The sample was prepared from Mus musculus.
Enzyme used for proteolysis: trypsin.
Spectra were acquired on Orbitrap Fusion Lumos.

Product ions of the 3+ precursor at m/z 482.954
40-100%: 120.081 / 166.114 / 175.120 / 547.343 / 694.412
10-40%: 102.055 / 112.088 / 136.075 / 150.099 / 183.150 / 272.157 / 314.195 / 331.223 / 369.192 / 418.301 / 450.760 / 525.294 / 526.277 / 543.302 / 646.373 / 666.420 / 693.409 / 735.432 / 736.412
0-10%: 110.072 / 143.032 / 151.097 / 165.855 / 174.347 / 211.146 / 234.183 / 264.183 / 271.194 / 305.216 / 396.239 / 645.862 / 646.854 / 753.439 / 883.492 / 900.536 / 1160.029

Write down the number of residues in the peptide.
Residues: 9.

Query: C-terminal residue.
Arginine (R).

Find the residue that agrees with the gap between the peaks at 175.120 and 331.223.
The spacing comes out at 156.103. That corresponds to arginine (R), residue mass 156.101.

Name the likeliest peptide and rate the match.
[+304.2071]-IEFPLPDRR
P(correct): 99%
Alternative assignments: none

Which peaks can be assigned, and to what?
102.06	imm(E)
112.09	imm(R-NH3)
120.08	imm(F)
166.11	y(2)(2+)
175.12	y(1)
183.15	int PL-CO
211.15	int PL
272.16	y(4)(2+)
305.22	tag ion
314.20	y(2)-NH3
331.22	y(2)
369.19	int PDR
418.30	b(1)
450.76	y(7)(2+)
525.29	y(4)-H2O
526.28	y(4)-NH3
543.30	y(4)
547.34	b(2)
666.42	a(3)
694.41	b(3)
735.43	y(6)-H2O
736.41	y(6)-NH3
753.44	y(6)